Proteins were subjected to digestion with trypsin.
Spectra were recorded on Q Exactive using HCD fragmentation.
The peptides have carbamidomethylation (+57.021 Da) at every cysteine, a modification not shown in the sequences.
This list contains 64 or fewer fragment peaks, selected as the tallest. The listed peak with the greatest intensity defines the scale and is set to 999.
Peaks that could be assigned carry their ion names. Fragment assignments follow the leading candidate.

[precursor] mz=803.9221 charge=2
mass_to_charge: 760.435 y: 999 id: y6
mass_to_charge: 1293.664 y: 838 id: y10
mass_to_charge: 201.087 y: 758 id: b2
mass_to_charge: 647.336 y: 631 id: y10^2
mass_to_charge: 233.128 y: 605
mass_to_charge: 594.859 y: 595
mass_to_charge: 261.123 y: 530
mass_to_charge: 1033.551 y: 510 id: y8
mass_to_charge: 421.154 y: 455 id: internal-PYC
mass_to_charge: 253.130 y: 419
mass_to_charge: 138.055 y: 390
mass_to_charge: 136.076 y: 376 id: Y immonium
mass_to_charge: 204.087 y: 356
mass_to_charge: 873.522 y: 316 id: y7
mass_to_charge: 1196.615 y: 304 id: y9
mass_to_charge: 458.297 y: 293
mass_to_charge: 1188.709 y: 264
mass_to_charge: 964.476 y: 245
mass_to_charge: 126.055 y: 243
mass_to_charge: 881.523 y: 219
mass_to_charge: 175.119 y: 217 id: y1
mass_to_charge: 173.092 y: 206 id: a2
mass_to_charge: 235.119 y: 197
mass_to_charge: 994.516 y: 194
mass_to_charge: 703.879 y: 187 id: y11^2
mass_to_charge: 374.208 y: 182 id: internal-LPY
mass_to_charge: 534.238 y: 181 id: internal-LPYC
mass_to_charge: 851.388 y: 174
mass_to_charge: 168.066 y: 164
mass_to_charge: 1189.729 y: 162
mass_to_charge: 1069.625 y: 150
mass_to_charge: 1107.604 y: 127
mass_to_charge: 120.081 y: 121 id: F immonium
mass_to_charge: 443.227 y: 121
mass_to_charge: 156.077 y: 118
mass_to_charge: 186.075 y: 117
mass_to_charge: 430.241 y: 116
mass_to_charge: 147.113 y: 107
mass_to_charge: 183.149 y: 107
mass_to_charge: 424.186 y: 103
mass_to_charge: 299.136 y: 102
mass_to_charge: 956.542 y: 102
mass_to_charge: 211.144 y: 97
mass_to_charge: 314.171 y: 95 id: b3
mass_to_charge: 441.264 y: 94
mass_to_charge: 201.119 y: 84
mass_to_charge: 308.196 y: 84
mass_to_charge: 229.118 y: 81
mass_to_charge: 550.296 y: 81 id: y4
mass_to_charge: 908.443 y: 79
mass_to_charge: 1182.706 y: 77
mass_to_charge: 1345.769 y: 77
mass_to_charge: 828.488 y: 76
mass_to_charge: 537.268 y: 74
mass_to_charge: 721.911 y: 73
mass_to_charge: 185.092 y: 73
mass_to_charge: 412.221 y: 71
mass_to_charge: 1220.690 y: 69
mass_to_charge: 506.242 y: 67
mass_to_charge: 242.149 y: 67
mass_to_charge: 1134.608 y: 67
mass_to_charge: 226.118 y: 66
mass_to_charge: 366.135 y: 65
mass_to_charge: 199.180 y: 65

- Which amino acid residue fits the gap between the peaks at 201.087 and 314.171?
  Delta = 113.084; match: leucine or isoleucine (L/I) (residue mass 113.084).

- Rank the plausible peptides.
    AELPYCLPLFLDR 99%

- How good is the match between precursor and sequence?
  Computed m/z 803.9185, giving +4.4 ppm error.